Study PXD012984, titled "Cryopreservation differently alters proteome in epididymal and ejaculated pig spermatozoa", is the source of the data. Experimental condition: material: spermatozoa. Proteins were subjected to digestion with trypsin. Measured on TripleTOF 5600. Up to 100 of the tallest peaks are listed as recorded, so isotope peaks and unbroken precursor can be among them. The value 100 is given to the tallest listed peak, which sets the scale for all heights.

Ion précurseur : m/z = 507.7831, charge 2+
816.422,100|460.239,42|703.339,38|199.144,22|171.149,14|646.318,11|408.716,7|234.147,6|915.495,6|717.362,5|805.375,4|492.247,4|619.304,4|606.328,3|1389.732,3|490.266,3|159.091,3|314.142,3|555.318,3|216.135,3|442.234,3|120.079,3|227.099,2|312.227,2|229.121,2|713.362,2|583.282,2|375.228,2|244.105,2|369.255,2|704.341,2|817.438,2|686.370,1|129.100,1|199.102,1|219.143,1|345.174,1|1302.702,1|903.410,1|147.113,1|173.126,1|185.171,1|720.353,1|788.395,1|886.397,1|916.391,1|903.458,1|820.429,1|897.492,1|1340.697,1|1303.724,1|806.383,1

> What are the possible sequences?
VVIGWPESK, 99%

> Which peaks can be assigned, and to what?
147.113 [y1] | 234.147 [y2] | 460.239 [y4] | 646.318 [y5] | 703.339 [y6] | 816.422 [y7] | 408.716 [y7++] | 915.495 [y8] | 199.144 [b2] | 312.227 [b3] | 129.100 [y1-H2O] | 216.135 [y2-H2O] | 345.174 [y3-H2O] | 442.234 [y4-H2O] | 897.492 [y8-H2O] | 171.149 [a2] | 244.105 [int. GW] | 159.091 [imm(W)] | 704.341 [y6 13C]

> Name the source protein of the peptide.
Fibrous sheath CABYR-binding protein (A0A8D1ARU7), residues 159 to 167; number of other genes with the same peptide: 3.

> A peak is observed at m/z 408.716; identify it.
The peak at m/z 408.716 is y7++: the last 7 residues (IGWPESK), charge 2+.